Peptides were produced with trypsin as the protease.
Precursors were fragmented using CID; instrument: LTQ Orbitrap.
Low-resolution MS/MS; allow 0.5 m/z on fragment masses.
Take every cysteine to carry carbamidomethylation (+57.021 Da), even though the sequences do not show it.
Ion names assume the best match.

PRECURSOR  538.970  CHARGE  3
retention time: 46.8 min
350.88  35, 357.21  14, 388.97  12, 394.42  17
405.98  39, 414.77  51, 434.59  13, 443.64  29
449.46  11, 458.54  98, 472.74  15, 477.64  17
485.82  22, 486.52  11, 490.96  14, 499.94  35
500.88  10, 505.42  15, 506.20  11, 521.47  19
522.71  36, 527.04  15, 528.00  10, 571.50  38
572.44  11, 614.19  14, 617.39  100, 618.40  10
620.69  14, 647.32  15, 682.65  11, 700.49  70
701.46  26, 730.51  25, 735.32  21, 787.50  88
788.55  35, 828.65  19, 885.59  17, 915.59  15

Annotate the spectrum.
617.39 -> y5 | 730.51 -> y6 | 787.50 -> y7 | 394.42 -> y7++ | 915.59 -> y8 | 458.54 -> y8++ | 522.71 -> y9++ | 357.21 -> b3 | 571.50 -> b5 | 700.49 -> b6 | 350.88 -> b6++ | 828.65 -> b7 | 414.77 -> b7++ | 885.59 -> b8 | 443.64 -> b8++ | 499.94 -> b9++ | 614.19 -> b11++ | 449.46 -> y8-H2O++ | 405.98 -> b7-H2O++ | 490.96 -> b9-H2O++ | 572.44 -> b5 M+1 | 618.40 -> y5 M+1 | 701.46 -> b6 M+1 | 788.55 -> y7 M+1

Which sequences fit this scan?
KDLTLEQGIDIIEK [99%]

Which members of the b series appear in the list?
b3, b5, b6, b7, b8, b9 and b11.

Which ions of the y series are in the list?
y5, y6, y7, y8 and y9.